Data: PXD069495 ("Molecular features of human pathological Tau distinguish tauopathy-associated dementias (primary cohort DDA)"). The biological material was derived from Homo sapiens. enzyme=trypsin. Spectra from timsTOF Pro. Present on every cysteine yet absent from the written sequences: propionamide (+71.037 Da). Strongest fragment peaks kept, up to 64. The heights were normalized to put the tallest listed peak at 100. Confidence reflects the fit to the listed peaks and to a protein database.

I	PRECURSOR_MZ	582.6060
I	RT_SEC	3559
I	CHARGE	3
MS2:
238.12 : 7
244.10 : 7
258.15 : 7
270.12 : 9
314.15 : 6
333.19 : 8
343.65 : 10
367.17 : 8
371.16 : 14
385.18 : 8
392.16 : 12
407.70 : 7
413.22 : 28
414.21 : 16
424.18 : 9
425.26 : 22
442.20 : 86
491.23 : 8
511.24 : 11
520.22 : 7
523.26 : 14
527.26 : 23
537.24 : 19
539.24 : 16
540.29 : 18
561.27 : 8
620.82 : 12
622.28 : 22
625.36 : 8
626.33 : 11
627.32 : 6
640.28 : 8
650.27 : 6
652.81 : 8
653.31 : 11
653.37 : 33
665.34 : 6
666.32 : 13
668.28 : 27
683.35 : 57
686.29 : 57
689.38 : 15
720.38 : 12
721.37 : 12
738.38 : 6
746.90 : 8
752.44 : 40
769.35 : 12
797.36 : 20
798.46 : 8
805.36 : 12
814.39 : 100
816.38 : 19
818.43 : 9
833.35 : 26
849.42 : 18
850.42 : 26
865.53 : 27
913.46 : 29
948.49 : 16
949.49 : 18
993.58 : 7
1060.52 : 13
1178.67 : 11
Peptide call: PSADAPM[Oxidation]FVMGVNHEK [moderate, 80%]; else PSADAP[Oxidation]MFVMGVNHEK [very weak, 15%]
These differ only in where the modification sits.
Source protein: Glyceraldehyde-3-phosphate dehydrogenase (GAPDH, P04406)
Organism: Homo sapiens
What each peak is for the leading candidate: 413.22 (y3+) | 527.26 (y4+) | 626.33 (y5+) | 683.35 (y6+) | 814.39 (y7+) | 407.70 (y7++) | 913.46 (y8+) | 1060.52 (y9+) | 652.81 (y11++) | 371.16 (b4+) | 442.20 (b5+) | 539.24 (b6+) | 686.29 (b7+) | 833.35 (b8+) | 258.15 (y2-H2O+) | 665.34 (y6-H2O+) | 666.32 (y6-NH3+) | 797.36 (y7-NH3+) | 620.82 (y11-CH4SO++) | 238.12 (b3-H2O+) | 424.18 (b5-H2O+) | 622.28 (b7-CH4SO+) | 668.28 (b7-H2O+) | 769.35 (b8-CH4SO+) | 805.36 (a8+) | 561.27 (precursor-CH4SO+++) | 392.16 (PM[Oxidation]F internal) | 491.23 (PM[Oxidation]FV internal) | 653.31 (y11++ M+1)